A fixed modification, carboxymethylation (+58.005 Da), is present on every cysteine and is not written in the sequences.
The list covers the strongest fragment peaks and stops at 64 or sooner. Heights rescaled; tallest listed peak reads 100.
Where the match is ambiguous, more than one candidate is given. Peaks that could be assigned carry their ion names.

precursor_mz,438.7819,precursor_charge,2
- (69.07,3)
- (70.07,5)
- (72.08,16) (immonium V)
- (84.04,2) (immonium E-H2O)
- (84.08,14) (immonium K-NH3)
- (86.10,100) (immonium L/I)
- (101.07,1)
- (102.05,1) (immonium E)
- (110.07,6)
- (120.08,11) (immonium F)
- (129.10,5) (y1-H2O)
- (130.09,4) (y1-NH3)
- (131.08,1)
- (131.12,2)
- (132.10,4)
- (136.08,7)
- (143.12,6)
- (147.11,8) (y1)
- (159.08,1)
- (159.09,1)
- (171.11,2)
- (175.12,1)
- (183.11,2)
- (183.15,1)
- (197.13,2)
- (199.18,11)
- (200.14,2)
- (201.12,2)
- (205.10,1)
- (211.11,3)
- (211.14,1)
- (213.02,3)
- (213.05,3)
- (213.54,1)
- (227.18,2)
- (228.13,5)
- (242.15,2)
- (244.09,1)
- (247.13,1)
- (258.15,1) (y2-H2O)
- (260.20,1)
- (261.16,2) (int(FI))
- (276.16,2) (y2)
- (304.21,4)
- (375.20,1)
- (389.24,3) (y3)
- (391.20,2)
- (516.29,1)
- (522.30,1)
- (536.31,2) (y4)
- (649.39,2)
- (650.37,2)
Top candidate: VLKFIEK
Match probability: 0.25
Also possible: KVLFELK 0.20; IVKFLEK 0.15

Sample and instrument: Species listed for the study: Callithrix jacchus and Mus musculus. Experimental condition: health: normal; time: adult; extract: postsynaptic density fraction. Enzyme: trypsin. Setup: Q Exactive HF-X, HCD.